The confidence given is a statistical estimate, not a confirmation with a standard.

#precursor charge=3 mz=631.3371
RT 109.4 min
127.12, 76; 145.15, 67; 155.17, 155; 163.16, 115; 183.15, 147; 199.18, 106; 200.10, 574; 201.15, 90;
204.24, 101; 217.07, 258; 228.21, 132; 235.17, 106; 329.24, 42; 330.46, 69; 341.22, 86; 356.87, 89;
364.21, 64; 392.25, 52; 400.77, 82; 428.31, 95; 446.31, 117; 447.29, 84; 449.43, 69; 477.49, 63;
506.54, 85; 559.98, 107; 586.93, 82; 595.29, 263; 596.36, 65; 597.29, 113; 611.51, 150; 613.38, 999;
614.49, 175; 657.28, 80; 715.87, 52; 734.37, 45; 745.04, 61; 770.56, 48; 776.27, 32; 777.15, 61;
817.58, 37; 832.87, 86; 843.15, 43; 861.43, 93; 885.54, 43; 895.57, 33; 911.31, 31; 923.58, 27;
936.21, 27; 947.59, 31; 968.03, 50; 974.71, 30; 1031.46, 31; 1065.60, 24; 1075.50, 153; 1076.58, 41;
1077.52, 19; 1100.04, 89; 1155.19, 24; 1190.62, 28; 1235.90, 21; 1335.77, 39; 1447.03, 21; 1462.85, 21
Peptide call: NILSEFITIEMLFHGK
ID confidence: almost certain
Could also be: none
Chemical formula: C88H138N20O24S | Precursor error: -1.0 ppm | Intensity explained: 29% | Cleavages seen: 7 of 15 | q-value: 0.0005 | Residues whose order the peaks leave open: N1-I2, L3-S4, T8-I9, E10-H14, G15-K16
Peak annotations:
ion	m/z
y2	204.24
y7	861.43
y9	1075.50
y10(2+)	595.29
y11	1335.77
y11(3+)	446.31
y14(2+)	832.87
b2	228.21
b4	428.31
b7	817.58
b9	1031.46
a2	200.10
y3 or b3	341.22
y9 M+1	1076.58

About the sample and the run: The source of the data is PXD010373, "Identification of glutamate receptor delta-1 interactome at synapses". The material is from Mus musculus. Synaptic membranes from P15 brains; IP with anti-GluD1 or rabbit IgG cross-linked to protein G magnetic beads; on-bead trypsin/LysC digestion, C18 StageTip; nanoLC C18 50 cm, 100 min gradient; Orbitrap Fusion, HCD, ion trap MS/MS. Experimental condition: strain: Swiss; material: brain synaptic membrane fraction; time: postnatal day 15; extract: immunoprecipitation, on-bead tryptic digest. Proteins were digested with trypsin. Spectra were recorded on Orbitrap Fusion Lumos using HCD fragmentation. MS2 resolution: low (0.5 m/z tolerance).